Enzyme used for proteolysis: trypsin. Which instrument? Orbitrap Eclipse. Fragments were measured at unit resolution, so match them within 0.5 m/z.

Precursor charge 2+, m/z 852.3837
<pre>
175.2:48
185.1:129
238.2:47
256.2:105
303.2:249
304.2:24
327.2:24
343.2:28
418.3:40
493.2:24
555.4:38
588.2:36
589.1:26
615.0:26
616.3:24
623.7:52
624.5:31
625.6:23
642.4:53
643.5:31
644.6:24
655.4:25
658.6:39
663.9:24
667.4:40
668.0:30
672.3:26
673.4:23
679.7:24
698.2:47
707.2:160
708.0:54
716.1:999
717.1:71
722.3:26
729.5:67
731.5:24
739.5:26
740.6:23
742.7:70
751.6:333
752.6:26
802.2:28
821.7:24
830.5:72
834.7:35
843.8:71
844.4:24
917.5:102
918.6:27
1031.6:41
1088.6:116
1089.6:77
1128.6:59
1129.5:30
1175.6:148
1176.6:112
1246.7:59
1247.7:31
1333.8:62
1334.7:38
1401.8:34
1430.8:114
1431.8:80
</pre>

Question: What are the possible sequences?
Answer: TTAPSASGNSTSSHDQR, 99%

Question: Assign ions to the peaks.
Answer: 303.2 y2, 418.3 y3, 555.4 y4, 642.4 y5, 729.5 y6, 830.5 y7, 917.5 y8, 1031.6 y9, 1088.6 y10, 1175.6 y11, 1246.7 y12, 1333.8 y13, 667.4 y13++, 1430.8 y14, 716.1 y14++, 751.6 y15++, 616.3 b7, 1401.8 b15, 707.2 y14-H2O++, 185.1 b2-H2O, 256.2 b3-H2O, 655.4 b8-H2O, 918.6 y8 isotope, 1089.6 y10 isotope, 1176.6 y11 isotope, 1247.7 y12 isotope, 1334.7 y13 isotope, 1431.8 y14 isotope

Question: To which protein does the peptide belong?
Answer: Transmembrane protein (TGME49_206320, S8F2H8), residues 35 to 51.

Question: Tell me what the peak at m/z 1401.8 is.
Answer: m/z 1401.8 corresponds to b15, i.e. the first 15 residues (TTAPSASGNSTSSHD), charge 1+.

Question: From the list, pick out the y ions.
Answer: y2, y3, y4, y5, y6, y7, y8, y9, y10, y11, y12, y13, y14 and y15.